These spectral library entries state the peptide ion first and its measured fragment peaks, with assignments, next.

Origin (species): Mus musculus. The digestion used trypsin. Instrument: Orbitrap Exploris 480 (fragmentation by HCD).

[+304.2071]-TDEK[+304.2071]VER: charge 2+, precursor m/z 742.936
112.088 5 immonium R-NH3
175.119 45 y1+
230.171 15
232.177 5
233.181 7
304.162 4 y2+
305.215 9 cleaved tag
388.288 5
403.230 5 y3+
406.262 5 b1+
451.321 3
482.792 10 y5++
521.291 19 b2+
650.333 8 b3+
655.879 5 b6++
664.884 7
712.918 8
733.927 6 prec-H2O++
734.422 18 prec-NH3++
790.467 4 internal-EK[+304.2071]VE
803.442 5
804.441 6
809.458 5
835.535 19 y4+
904.544 4
946.566 5 y5-H2O+
947.551 5 y5-NH3+
964.578 62 y5+
1020.571 3
1062.578 4 y6-NH3+
1079.606 10 y6+
1082.636 3 b4+
1149.616 4
1150.612 6
1155.635 6
1174.638 3
1180.654 7
1237.679 4
1252.690 7
1255.697 11
1263.690 4
1264.693 6
1267.702 3
1268.705 4
1269.709 5
1270.711 5
1280.698 3
1305.711 10
1306.702 23
1309.708 14
1311.713 13
1312.717 25
1322.733 34
1323.727 74
1324.724 100
1327.734 47
1328.737 53
1329.742 79
1351.721 4
1352.719 4
1353.722 5
1354.726 6
1357.738 4
1358.737 5
Confidence: high

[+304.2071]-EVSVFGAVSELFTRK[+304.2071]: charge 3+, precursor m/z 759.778
110.072 54
120.081 72 immonium F
175.120 27
230.171 62
288.203 21
305.215 55 cleaved tag
343.184 22
377.695 43
386.700 54
388.289 25
406.263 21 a1+
418.300 19
429.245 21
434.238 20
434.258 100 b1+
443.243 23
451.321 58 y1+
484.816 24 y5++
492.776 18
497.782 21
505.332 17 a2+
533.328 37 b2+
548.375 45
549.799 64
602.350 14 b3-H2O+
606.342 35
612.399 49
620.360 50 b3+
666.381 36
691.441 19 y3-NH3+
701.417 21 b4-H2O+
719.429 57 b4+
731.474 18
779.466 24
779.953 15 y11++
808.453 16
838.514 18 y4-NH3+
866.500 22 b5+
873.002 16 y13++
907.525 35
922.541 20 y14++
923.011 22
923.515 35 b6+
952.498 70
968.625 27 y5+
994.557 37 b7+
1053.094 20
1058.593 23
1059.095 37
1060.597 45
1061.602 85
1184.701 53 y7+
1283.769 23 y8+
1354.806 19 y9+
1411.829 67 y10+
1558.897 76 y11+
1657.964 15 y12+
1744.996 47 y13+
1955.043 16
1957.039 17
1963.064 27
1965.069 27
1967.079 43
1969.081 42
Confidence: high

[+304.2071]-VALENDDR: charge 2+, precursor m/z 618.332
101.071 3
102.055 5 immonium E
104.053 3
110.072 16
112.087 10 immonium R-NH3
115.087 7
116.071 9
120.081 8
136.076 7
158.056 4
158.093 17 y1-NH3+
173.129 4
175.119 100 y1+
185.129 3 internal-AL
201.087 3
212.103 5
213.087 3
226.082 4
227.103 3
230.170 9
233.181 4
243.134 3 internal-LE
255.109 4
262.151 3
273.119 12 y2-NH3+
290.146 82 y2+
305.214 13 cleaved tag
376.288 11 a1+
388.146 5 y3-NH3+
388.288 4
404.283 18 b1+
405.173 3 y3+
446.272 3
451.320 12
475.320 22 b2+
502.190 7 y4-NH3+
518.327 3
519.216 15 y4+
548.374 4
563.296 4
588.405 10 b3+
600.319 4
717.449 6 b4+
761.342 4 y6+
761.487 4
778.385 9
832.380 13 y7+
893.412 3
894.415 4
931.450 3
946.517 7 b6+
990.465 7
991.468 11
1006.491 4
1057.492 7
1061.507 4
1062.509 5
1063.515 8
1073.528 4
1074.519 16
1075.519 26
1078.528 19
1080.537 31
1081.538 31
Confidence: high